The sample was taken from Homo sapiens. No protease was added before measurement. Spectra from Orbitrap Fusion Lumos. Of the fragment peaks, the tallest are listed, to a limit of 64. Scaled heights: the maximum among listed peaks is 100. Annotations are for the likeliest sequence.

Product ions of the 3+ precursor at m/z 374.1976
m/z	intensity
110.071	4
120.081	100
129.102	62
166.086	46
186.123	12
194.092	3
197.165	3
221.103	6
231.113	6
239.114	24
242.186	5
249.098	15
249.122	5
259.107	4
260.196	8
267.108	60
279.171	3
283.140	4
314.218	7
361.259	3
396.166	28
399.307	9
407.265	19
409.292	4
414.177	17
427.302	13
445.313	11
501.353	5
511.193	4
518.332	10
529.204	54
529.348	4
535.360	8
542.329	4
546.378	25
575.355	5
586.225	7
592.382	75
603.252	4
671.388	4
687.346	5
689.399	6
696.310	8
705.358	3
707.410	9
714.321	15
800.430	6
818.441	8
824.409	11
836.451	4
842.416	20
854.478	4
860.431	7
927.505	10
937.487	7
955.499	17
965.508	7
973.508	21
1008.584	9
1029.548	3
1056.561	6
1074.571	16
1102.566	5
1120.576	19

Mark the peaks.
166.086 -> y1, 279.171 -> y2, 407.265 -> y3, 535.360 -> y4, 592.382 -> y5, 707.410 -> y6, 854.478 -> y7, 267.108 -> b2, 414.177 -> b3, 529.204 -> b4, 586.225 -> b5, 714.321 -> b6, 842.416 -> b7, 955.499 -> b8, 518.332 -> y4-NH3, 575.355 -> y5-NH3, 689.399 -> y6-H2O, 965.508 -> y8-H2O, 249.098 -> b2-H2O, 396.166 -> b3-H2O, 511.193 -> b4-H2O, 696.310 -> b6-H2O, 824.409 -> b7-H2O, 937.487 -> b8-H2O, 239.114 -> a2, 927.505 -> a8, 1120.576 -> precursor, 186.123 -> int. GK, 242.186 -> int. KL, 314.218 -> int. GKK, 427.302 -> int. GKKL, 110.071 -> Imm-H, 120.081 -> Imm-F

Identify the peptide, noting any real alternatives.
HEFDGKKLF
Est. probability: 0.99
Next best: n/a

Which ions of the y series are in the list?
y1, y2, y3, y4, y5, y6 and y7.

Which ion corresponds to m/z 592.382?
m/z 592.382 is y5: the last 5 residues (GKKLF), charge 1+.

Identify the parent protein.
Long-chain fatty acid transport protein 2 (SLC27A2, O14975), residues 535 to 543.